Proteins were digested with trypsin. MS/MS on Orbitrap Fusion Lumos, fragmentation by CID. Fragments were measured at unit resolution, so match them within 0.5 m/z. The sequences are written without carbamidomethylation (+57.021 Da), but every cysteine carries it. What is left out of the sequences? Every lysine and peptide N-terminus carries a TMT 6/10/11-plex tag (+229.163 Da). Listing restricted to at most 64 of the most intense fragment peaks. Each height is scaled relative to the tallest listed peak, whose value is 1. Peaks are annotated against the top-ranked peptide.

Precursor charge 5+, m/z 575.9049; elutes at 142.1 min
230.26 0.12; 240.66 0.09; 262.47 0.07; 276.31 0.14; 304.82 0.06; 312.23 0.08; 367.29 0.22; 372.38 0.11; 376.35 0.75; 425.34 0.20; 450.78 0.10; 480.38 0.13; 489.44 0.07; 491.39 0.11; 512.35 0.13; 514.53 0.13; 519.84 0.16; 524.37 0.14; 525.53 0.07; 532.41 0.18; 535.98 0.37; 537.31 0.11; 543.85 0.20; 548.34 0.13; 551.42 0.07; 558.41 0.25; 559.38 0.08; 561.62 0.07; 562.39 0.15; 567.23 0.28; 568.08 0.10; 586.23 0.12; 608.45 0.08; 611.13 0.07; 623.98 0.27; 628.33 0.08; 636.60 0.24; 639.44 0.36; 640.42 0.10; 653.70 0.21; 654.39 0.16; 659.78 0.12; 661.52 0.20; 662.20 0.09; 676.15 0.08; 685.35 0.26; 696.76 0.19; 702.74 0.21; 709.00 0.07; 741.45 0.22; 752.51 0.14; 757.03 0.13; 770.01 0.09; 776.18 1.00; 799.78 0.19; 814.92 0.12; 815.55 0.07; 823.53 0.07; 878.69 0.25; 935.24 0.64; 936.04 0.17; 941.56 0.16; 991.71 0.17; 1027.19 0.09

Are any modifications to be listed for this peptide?
None to report.

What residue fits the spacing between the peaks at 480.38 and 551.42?
Delta = 71.04; match: alanine (A) (residue mass 71.04).

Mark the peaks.
276.31 is b(3)^2+ | 304.82 is b(4)^2+ | 312.23 is y(2) | 367.29 is b(1) | 425.34 is y(3) | 450.78 is b(6)^2+ | 480.38 is b(2) | 524.37 is y(4) | 535.98 is y(14)^3+ | 551.42 is b(3) | 608.45 is b(4) | 636.60 is b(9)^2+ | 639.44 is y(5) | 640.42 is y(5) 13C | 709.00 is b(17)^3+ | 752.51 is y(6) | 757.03 is y(19)^3+ | 776.18 is y(20)^3+ | 823.53 is y(7) | 878.69 is b(13)^2+ | 935.24 is b(14)^2+ | 991.71 is b(15)^2+ | 1027.19 is b(16)^2+

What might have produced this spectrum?
HLAGYEQQDAHEFLIAALDVLHR (0.99)

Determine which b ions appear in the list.
b1, b2, b3, b4, b6, b9, b13, b14, b15, b16 and b17.